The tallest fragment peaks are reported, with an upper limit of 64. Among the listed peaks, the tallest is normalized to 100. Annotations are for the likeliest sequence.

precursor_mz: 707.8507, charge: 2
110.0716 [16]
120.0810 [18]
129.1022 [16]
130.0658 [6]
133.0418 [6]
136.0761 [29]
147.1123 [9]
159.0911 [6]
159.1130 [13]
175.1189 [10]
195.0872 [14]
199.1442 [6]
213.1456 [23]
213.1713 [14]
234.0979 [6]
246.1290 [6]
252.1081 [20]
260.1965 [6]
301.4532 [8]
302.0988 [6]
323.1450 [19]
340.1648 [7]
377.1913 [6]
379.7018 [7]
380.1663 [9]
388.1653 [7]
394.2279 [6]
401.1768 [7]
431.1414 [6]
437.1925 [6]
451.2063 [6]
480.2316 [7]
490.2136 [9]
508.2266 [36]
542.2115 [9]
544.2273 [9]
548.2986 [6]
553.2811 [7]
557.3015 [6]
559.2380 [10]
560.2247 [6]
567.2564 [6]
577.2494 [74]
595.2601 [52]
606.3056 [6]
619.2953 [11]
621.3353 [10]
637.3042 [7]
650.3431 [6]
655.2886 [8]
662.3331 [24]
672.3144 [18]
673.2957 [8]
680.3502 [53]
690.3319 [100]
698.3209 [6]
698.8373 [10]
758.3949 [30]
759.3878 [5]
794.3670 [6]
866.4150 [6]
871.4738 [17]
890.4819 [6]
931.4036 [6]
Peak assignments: 110.07 [Imm-H] | 120.08 [Imm-F] | 175.12 [y1] | 302.10 [b3] | 379.70 [y6++] | 431.14 [b4] | 544.23 [b5] | 548.30 [y9-H2O++] | 557.30 [y9++] | 621.34 [y5] | 650.34 [y11++] | 758.39 [y6] | 794.37 [b7] | 871.47 [y7]
Likeliest peptide: DGEELLHEVAFR
Reliability: 0.99
Mods: none | Elemental formula: C62H95N17O21 | Monoisotopic mass: 1413.6888 Da | Intensity explained: 17% | Bonds covered: 7 of 11 | Taxon: Danio rerio | Observed mass: 1413.687 Da

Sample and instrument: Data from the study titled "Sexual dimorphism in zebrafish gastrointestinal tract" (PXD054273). The biological source of the sample is Danio rerio. The sample: material: gastrointestinal tract. Enzyme: trypsin. Instrument: Q Exactive HF; fragmentation: HCD.